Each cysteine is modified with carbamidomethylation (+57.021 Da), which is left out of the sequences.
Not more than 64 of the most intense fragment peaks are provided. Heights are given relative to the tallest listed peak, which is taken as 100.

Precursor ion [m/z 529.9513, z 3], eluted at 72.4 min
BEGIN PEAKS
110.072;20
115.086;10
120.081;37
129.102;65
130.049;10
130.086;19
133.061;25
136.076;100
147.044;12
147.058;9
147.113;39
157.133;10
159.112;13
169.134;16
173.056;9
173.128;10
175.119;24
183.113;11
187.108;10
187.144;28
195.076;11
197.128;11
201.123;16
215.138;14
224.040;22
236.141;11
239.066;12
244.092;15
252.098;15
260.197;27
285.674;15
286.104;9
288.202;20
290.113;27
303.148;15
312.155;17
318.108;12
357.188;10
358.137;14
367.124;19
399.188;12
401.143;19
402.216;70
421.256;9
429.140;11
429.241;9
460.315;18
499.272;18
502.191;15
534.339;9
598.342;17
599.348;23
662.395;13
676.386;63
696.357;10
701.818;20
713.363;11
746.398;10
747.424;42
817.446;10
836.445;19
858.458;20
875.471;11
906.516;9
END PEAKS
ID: CK(me)VPVDQASESLLK (confidence 0.90)
Calculated mass: 1586.8338 Da | Precursor error: -1.1 ppm | Share of listed intensity explained: 40% | Cleavages seen: 11 of 13 | Species: Mus musculus
Annotation: 129.102 [y1-H2O], 130.086 [y1-NH3], 147.113 [y1], 187.144 [y3^2+], 260.197 [y2], 303.148 [b2], 312.155 [internal PVD], 357.188 [b6^2+], 402.216 [b3], 429.241 [y8-H2O^2+], 460.315 [y4], 499.272 [b4], 598.342 [b5], 676.386 [y6], 713.363 [b6], 747.424 [y7], 858.458 [y8-NH3], 875.471 [y8]

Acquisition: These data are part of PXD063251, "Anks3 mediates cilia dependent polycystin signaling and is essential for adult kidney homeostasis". The sample originates from Mus musculus. Conditions of this sample: strain: Pkd1 flox/flox; Pax8rtTA; TetOCre; material: primary kidney cell culture; extract: anti-Anks3 immunoprecipitate, 75 kDa gel band. The proteins were cleaved with trypsin. Acquired on Q Exactive Plus.